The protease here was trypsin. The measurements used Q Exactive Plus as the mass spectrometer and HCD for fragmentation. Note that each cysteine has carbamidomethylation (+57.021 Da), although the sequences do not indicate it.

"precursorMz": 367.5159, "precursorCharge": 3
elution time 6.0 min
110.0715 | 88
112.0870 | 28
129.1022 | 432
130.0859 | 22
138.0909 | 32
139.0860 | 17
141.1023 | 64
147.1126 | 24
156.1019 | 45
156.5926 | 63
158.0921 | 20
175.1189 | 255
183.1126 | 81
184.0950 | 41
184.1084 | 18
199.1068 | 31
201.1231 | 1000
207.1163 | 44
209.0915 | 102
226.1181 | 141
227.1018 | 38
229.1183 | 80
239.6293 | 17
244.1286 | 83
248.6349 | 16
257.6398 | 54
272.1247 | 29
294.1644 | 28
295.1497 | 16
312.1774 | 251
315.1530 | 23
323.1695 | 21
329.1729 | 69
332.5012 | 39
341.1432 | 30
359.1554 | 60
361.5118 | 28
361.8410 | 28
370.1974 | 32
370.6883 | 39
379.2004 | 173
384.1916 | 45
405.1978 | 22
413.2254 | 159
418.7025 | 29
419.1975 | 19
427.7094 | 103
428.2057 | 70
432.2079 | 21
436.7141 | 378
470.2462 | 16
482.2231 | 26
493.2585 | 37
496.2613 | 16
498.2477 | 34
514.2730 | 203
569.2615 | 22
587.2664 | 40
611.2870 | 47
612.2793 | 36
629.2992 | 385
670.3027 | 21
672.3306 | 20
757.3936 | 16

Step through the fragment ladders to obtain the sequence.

Precursor at m/z 367.5159 and 3+, hence neutral mass 1099.526 Da.

y series read C-terminus first; origin at water plus a proton (19.018):
y1 175.1189: +156.1011 = R
y2 312.1774: +137.0585 = H
y3 413.2254: +101.0480 = T
y4 514.2730: +101.0476 = T
y5 629.2992: +115.0262 = D
y6 757.3936: +128.0944 = K
Taking the last y ion from MH+ leaves 343.14 = a stretch that the mass alone does not identify

b fragments, read from the N-terminus, starting with one proton (1.007):
b2 229.1183: +228.1110 = a mass that would fit D + L/I, or E + V, or M + P
b(n) 587.2664: +358.1481 = a stretch that the mass alone does not identify

From b 229.1183, y 757.3936 and the neutral mass: 115.03 = D

Partial sequence: (228.1110 Da)DKDTTHR.

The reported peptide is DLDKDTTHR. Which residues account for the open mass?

228.1110: DL, 228.111 by calculation
Its calculated mass is 1099.526 Da, and the precursor gives 1099.526.

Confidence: 0.99
Marked peaks:
imm(H)	110.0715
imm(R-NH3)	112.0870
y2++	156.5926
y1-NH3	158.0921
y1	175.1189
a2	201.1231
y3++	207.1163
b2	229.1183
int(DK)	244.1286
y4-H2O++	248.6349
y4++	257.6398
y2-H2O	294.1644
y2-NH3	295.1497
y2	312.1774
y5++	315.1530
y8+++	329.1729
int(DKD)	359.1554
p-H2O+++	361.5118
p-NH3+++	361.8410
y6-H2O++	370.1974
y6-NH3++	370.6883
y6++	379.2004
y3	413.2254
y7-H2O++	427.7094
y7-NH3++	428.2057
y7++	436.7141
y8++	493.2585
y4-H2O	496.2613
y4	514.2730
b5-H2O	569.2615
b5	587.2664
y5-H2O	611.2870
y5	629.2992
b6-H2O	670.3027
y6	757.3936